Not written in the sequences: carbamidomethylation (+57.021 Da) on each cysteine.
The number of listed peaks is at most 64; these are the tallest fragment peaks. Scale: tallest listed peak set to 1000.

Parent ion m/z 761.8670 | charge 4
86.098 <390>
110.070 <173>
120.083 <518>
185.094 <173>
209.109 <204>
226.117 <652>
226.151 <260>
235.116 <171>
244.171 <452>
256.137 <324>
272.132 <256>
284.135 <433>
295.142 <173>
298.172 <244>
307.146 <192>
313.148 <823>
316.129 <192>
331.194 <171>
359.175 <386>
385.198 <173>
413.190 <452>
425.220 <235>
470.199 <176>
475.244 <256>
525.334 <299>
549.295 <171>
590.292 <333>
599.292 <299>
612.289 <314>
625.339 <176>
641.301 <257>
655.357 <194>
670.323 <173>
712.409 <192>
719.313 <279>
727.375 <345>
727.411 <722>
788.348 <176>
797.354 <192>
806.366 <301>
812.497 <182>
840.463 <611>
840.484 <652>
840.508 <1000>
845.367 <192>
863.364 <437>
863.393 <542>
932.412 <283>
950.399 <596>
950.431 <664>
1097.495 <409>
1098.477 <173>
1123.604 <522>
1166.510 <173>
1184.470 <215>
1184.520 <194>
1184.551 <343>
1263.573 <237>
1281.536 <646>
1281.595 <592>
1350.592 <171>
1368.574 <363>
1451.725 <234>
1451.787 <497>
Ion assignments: 331.194 y3 | 475.244 y5 | 719.313 y7 | 806.366 y8 | 863.364 y9 | 950.399 y10 | 1097.495 y11 | 1184.520 y12 | 1281.536 y13 | 1368.574 y14 | 797.354 y16²⁺ | 226.151 b2 | 525.334 b5 | 727.411 b7 | 840.484 b8 | 1123.604 b10 | 1451.725 b14 | 788.348 y8-H2O | 845.367 y9-H2O | 932.412 y10-H2O | 1166.510 y12-H2O | 1263.573 y13-H2O | 1350.592 y14-H2O | 298.172 b6-NH3²⁺ | 226.117 int. PQ | 284.135 int. PW | 313.148 int. PQS | 470.199 int. PWEG | 86.098 Imm-L/I | 120.083 Imm-F
Call: KPSLVSDLPWEGAAPQSPSFSGSEDSGSPK
Posterior probability: 0.99
Theoretical neutral mass: 3043.4411 Da
Precursor error: -0.7 ppm
Intensity explained: 50%
Bonds covered: 16 of 29
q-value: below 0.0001
Order taken from the database: K1-P2, S3-V5, S6-D7, P9-W10, E11-A14, P15-Q16, E24-D25, S26-G27, S28-K30

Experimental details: Taxonomy: Homo sapiens. Deep one-shot shotgun proteome profiling of an adult human dermal fibroblast cell line using a two-meter monolithic silica C18 capillary column without prefractionation. Triplicate measurements were merged to build a customised protein database for a project on iPS cells. The sample was digested using trypsin. MS instrument: TripleTOF 5600.